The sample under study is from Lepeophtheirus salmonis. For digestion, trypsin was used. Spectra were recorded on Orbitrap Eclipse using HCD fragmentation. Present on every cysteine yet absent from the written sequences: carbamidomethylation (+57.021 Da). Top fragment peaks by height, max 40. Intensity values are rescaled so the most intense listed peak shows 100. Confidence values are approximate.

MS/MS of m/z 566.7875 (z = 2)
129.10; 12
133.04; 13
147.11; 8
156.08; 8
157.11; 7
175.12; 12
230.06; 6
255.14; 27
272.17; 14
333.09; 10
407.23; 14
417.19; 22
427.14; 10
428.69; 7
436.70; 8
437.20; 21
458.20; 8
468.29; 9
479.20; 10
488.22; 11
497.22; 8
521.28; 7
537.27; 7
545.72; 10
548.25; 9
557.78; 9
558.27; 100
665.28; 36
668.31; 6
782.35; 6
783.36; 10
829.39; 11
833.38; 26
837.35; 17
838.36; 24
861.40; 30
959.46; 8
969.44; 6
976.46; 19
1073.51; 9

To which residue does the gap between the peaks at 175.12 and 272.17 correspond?
The match is proline (P): gap 97.05, residue mass 97.05.

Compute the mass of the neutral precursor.
In daltons, 1131.560, from (m/z − 1.00728) × 2.

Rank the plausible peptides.
RFCSNPVPR
Probability correct: 99%

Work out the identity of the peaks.
imm. C(cam) at 133.04 | y1-H2O at 157.11 | y1 at 175.12 | y2-NH3 at 255.14 | y2 at 272.17 | y4 at 468.29 | prec-H2O++ at 557.78 | prec-NH3++ at 558.27 | b5 at 665.28 | y7 at 829.39 | b7 at 861.40 | y8 at 976.46

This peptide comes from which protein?
Female cement gland secreted 1 (LSAA_1793, A0A649ZUQ4), residues 851 to 859 (other genes whose proteins hold it: 2).

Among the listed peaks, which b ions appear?
b5 and b7.